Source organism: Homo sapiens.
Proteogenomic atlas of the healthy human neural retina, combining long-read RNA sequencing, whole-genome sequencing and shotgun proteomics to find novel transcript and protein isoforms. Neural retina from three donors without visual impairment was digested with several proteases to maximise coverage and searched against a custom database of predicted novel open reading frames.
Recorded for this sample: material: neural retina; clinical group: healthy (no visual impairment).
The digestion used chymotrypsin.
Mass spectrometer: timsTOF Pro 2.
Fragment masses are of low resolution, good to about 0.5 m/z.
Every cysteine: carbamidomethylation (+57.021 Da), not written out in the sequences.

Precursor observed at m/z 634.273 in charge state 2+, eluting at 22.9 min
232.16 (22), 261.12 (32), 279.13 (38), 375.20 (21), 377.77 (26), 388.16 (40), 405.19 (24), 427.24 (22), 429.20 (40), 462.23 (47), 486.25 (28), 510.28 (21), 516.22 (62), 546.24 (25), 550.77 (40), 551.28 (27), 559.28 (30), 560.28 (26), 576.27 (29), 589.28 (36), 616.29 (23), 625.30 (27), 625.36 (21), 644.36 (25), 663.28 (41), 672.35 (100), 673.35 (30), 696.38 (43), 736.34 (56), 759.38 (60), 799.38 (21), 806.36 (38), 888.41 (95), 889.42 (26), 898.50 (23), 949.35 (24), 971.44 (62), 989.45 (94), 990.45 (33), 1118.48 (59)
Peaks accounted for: 279.13 -> y2; 806.36 -> y7; 375.20 -> b3; 462.23 -> b4; 559.28 -> b5; 672.35 -> b6; 759.38 -> b7; 888.41 -> b8; 989.45 -> b9; 1118.48 -> b10; 971.44 -> b9-H2O; 644.36 -> a6; 625.30 -> prec-H2O^2+; 673.35 -> b6 isotope; 889.42 -> b8 isotope; 990.45 -> b9 isotope
Candidates, best first:
1. KDMSPLSETEM | 90%
PTMs: none; Cleavages seen: 8 of 10; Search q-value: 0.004; Protein's organism: Homo sapiens; Order not fixed by the main ion series: K1-M3